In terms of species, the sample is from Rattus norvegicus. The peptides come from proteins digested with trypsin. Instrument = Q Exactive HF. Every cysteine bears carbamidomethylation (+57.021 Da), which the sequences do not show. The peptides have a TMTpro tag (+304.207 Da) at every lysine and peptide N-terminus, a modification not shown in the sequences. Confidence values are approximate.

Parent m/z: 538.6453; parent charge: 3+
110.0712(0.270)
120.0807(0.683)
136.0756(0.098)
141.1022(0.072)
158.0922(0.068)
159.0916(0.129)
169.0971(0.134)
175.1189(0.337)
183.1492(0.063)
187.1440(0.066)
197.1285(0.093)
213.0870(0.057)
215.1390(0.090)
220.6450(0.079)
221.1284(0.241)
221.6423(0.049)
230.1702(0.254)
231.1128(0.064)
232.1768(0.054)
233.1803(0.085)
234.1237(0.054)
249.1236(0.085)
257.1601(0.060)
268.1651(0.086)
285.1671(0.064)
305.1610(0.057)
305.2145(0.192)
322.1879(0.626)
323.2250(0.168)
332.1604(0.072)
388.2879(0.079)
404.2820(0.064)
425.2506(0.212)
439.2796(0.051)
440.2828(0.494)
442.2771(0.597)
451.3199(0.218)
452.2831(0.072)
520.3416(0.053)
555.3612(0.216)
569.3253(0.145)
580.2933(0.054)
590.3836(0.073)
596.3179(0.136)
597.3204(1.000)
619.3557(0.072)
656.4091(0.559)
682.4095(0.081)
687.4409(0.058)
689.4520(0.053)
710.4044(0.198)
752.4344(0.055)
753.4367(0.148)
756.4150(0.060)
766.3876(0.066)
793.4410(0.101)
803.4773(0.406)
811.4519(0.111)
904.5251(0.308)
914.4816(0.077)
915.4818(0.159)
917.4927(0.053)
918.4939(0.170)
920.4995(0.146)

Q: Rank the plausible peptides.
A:
1) YEITFTLPAVR (0.99)

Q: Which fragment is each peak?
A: 175.1189 y1 +R; 442.2771 y4 +PAV; 221.6423 y4²⁺; 555.3612 y5 +L; 656.4091 y6 +T; 803.4773 y7 +F; 904.5251 y8 +T; 597.3204 b2 +YE; 710.4044 b3 +I; 811.4519 b4 +T; 158.0922 y1-NH3; 257.1601 y2-NH3; 425.2506 y4-NH3; 793.4410 b4-H2O; 440.2828 a1; 569.3253 a2; 682.4095 a3; 141.1022 internal-PA-CO; 169.0971 internal-PA; 187.1440 internal-IT-CO; 197.1285 internal-IT-H2O; 215.1390 internal-IT; 221.1284 internal-TF-CO; 231.1128 internal-TF-H2O; 249.1236 internal-TF; 268.1651 internal-PAV; 120.0807 F immonium; 136.0756 Y immonium; 305.2145 tag ion

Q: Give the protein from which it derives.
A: Adipose-secreted signaling protein (Adissp, Q4KM45), residues 64 to 74.

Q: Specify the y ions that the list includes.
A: y1, y4, y5, y6, y7 and y8.

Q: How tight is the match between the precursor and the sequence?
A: Theoretical m/z 538.6456; mass error -0.5 ppm.